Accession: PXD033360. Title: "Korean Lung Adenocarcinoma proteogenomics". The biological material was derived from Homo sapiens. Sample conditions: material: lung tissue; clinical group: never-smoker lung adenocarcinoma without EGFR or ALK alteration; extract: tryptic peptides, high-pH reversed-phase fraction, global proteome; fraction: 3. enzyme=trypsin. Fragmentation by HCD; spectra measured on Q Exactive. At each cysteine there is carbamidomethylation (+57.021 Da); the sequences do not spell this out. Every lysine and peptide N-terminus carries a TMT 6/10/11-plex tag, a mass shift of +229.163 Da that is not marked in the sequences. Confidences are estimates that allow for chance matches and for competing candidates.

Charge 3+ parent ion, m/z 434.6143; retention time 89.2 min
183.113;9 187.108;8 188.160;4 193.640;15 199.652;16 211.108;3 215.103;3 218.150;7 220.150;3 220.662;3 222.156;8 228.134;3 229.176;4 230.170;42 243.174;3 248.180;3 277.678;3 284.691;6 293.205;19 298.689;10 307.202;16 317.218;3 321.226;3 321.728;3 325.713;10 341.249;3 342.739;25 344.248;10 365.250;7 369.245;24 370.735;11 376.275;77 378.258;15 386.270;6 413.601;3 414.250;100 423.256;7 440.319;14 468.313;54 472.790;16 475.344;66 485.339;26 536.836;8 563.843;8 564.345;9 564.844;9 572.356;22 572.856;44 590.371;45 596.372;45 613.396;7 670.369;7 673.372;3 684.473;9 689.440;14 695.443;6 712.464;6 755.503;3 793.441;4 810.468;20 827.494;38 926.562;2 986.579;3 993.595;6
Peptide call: RVQVDVK
Conf.: very high, 99%
Alternatives: none found
Modifications: only the fixed ones
Share of listed intensity explained: 65%
Precursor neutral mass: 1300.821 Da
Identified fragments: 187.108 = VD-CO internal | 193.640 = b1²⁺ | 215.103 = VD internal | 228.134 = VQ internal | 230.170 = whole tag | 243.174 = b2²⁺ | 298.689 = b3-NH3²⁺ | 307.202 = b3²⁺ | 376.275 = y1 | 386.270 = b1 | 414.250 = b5²⁺ | 468.313 = b2-NH3 | 475.344 = y2 | 485.339 = b2 | 572.356 = y3-H2O | 590.371 = y3 | 596.372 = b3-NH3 | 613.396 = b3 | 684.473 = a4 | 689.440 = y4 | 695.443 = b4-NH3 | 712.464 = b4 | 810.468 = b5-NH3 | 827.494 = b5 | 926.562 = b6